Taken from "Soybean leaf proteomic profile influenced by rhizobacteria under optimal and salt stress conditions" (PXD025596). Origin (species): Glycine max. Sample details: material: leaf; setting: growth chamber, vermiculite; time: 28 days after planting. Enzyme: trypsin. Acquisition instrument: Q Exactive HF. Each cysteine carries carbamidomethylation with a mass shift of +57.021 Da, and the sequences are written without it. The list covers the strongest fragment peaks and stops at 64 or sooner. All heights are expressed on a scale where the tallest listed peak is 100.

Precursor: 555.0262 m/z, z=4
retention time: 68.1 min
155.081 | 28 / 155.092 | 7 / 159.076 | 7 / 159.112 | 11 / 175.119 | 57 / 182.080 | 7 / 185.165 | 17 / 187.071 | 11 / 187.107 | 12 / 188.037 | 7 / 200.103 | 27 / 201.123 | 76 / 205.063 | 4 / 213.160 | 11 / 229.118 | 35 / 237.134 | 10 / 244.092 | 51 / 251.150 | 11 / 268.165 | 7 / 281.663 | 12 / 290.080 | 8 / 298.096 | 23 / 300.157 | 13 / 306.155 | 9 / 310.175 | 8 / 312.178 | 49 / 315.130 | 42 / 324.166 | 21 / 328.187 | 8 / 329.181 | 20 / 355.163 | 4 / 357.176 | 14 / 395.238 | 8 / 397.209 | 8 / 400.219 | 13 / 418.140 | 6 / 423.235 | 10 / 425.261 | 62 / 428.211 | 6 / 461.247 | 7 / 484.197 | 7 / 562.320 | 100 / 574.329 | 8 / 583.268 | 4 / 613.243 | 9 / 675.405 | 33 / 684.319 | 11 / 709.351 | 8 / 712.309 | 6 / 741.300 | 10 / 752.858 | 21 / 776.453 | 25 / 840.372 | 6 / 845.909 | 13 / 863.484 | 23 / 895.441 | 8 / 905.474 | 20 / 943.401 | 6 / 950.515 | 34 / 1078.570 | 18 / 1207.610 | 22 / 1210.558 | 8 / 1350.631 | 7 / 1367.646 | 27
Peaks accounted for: 159.076: int(AD-CO), 159.112: int(VS-CO), 175.119: y1, 185.165: int(IV-CO), 187.071: int(AD), 187.107: int(VS), 200.103: b3, 201.123: int(DI-CO), 213.160: int(IV), 229.118: int(DI), 237.134: int(VH), 244.092: int(GAD), 251.150: int(IH), 281.663: y4 2+, 290.080: int(CE), 298.096: int(HC), 300.157: int(ADI), 306.155: int(SVH-H2O), 312.178: y2, 315.130: b4, 324.166: int(SVH), 328.187: int(DIV), 357.176: int(GADI), 400.219: a5, 418.140: int(CEQ), 423.235: int(VSVH), 425.261: y3, 428.211: b5, 484.197: int(SVHC), 562.320: y4, 675.405: y5, 712.309: b14-H2O 2+, 752.858: y12 2+, 776.453: y6, 845.909: y14 2+, 863.484: y7, 895.441: y15 2+, 950.515: y8, 1078.570: y9, 1207.610: y10, 1350.631: y11-NH3, 1367.646: y11
Plausible peptides:
1) AGADIVSVHCEQSSTIHLHR 99%
Modifications: only the fixed ones; Elemental formula: C92H149N31O31S; Calculated mass: 2216.0756 Da; Bonds covered: 16 of 19; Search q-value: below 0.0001; Stretches of unproven order: A1-A3, S7-V8